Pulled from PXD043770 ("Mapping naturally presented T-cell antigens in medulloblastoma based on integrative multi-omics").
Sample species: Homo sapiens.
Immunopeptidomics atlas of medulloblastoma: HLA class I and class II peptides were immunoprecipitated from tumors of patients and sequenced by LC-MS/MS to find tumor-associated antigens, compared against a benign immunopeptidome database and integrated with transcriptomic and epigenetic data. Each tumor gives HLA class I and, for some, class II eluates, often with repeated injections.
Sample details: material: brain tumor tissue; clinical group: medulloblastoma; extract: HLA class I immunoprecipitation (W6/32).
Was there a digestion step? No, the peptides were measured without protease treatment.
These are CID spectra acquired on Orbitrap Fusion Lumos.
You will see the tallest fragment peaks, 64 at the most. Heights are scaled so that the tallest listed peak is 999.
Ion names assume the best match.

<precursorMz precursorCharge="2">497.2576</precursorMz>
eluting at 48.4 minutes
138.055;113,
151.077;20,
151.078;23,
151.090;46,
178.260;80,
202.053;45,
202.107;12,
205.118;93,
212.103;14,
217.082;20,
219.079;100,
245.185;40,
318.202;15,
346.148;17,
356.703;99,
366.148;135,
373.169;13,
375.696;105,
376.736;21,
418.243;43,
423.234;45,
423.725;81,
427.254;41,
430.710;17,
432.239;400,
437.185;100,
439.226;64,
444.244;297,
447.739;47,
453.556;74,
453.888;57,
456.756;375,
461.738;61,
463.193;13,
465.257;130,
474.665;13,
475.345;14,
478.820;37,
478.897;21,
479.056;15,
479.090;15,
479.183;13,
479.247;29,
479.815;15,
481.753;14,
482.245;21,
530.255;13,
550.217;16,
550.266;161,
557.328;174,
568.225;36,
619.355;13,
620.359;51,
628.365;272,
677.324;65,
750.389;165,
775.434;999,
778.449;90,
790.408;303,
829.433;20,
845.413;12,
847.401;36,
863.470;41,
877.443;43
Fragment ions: y7 775.434, y4 444.244, y6 628.365, y5 557.328, b5 550.266, b3 366.148, prec-CH4SO²⁺ 465.257, b2 219.079, b4 437.185, y8²⁺ 461.738, b8 847.401
Possible peptides:
1. AM[+15.9949]FALPAEK (0.99)
PTMs: oxidation on M2
Molecular formula: C45H72N10O13S
Calculated mass: 992.5001 Da
Precursor error: +0.5 ppm
Explained intensity: 44%
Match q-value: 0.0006
Protein's organism: Homo sapiens
Order not fixed by the main ion series: P6-E8